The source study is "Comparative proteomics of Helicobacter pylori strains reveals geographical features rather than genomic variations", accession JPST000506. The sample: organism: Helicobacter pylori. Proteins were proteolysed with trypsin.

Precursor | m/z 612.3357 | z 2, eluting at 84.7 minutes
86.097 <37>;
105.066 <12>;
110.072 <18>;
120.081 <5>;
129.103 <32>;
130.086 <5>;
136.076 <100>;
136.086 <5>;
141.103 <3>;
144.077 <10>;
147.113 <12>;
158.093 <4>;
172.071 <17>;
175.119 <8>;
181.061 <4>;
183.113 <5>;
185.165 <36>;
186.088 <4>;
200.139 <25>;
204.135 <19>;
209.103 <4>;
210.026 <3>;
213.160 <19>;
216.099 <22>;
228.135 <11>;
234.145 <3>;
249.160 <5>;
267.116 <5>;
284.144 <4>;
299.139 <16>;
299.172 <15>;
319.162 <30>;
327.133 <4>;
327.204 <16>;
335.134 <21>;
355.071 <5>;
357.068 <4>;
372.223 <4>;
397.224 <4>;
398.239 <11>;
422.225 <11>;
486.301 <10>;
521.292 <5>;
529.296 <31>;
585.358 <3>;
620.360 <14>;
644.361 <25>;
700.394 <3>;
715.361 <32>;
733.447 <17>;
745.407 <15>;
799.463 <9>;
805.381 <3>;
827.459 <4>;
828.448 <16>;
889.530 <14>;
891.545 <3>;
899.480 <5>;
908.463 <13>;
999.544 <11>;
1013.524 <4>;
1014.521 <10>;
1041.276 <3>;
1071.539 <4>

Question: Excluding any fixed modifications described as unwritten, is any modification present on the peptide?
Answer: No modifications to list.

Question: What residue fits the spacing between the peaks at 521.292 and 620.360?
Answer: They sit 99.068 apart, and that matches valine (V) (residue mass 99.068).

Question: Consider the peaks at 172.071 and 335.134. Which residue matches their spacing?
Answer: The distance between the peaks is 163.063, which fits the residue mass of tyrosine (Y), 163.063.

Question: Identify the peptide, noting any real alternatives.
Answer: NGYGVIVVSTSK
Confidence in the match: 99%
Lower-ranked matches: n/a

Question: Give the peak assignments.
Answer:
- 136.076: imm Y
- 86.097: imm L/I
- 129.103: y(1)-H2O
- 335.134: b(3)
- 172.071: b(2)
- 733.447: y(7)
- 889.530: y(9)
- 620.360: y(6)
- 147.113: y(1)
- 422.225: y(4)
- 144.077: a(2)
- 521.292: y(5)
- 130.086: y(1)-NH3
- 234.145: y(2)

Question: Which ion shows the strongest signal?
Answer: m/z 136.076 is due to imm Y, that is, the immonium ion of tyrosine.

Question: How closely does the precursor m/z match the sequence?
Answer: The calculated m/z equals 612.3352; accordingly, the error equals +0.9 ppm.

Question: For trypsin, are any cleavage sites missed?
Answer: Count: 0.